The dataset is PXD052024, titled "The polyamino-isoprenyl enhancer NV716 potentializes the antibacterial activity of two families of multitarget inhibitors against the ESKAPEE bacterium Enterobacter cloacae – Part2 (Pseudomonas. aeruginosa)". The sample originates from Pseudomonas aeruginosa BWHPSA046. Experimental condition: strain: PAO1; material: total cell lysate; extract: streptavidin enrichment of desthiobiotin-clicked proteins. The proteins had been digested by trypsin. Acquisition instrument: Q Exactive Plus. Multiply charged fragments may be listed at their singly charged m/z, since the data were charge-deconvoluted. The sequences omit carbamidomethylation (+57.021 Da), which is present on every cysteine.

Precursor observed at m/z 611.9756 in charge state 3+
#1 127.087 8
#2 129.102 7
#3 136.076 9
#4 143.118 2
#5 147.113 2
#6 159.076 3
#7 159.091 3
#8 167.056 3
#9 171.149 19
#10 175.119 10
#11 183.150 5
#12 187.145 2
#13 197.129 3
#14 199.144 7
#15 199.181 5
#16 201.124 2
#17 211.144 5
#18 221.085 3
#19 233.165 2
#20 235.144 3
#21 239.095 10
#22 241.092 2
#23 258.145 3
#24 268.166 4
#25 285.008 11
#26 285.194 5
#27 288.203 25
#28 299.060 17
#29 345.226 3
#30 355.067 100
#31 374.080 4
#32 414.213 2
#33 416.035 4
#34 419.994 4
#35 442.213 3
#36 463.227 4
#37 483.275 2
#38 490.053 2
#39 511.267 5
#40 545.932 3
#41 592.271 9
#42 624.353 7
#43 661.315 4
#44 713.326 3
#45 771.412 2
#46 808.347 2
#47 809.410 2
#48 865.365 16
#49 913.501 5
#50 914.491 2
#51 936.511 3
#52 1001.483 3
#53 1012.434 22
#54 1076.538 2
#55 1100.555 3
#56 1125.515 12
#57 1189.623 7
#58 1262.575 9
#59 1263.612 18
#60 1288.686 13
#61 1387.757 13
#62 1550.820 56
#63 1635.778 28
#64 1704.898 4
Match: VVPLYHLFGSEENSSR (0.99)
Theoretical neutral mass: 1832.9057 Da
Share of listed intensity explained: 30%
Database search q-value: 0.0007
Source protein: NADH-quinone oxidoreductase subunit G (nuoG, Q9I0J6)
Position in protein: 809-824
Order not shown by the fragments: P3-L4, S10-E11, N13-S15
What each peak is:
imm(Y) 136.076
a2 171.149
y1 175.119
b2 199.144
internal LYH 414.213
y4 463.227
internal PLYH 511.267
y14^3 545.932
y5 592.271
internal PLYHL 624.353
y12^2 713.326
y7 808.347
y8 865.365
y9 1012.434
y10 1125.515
y11 1262.575
y14 1635.778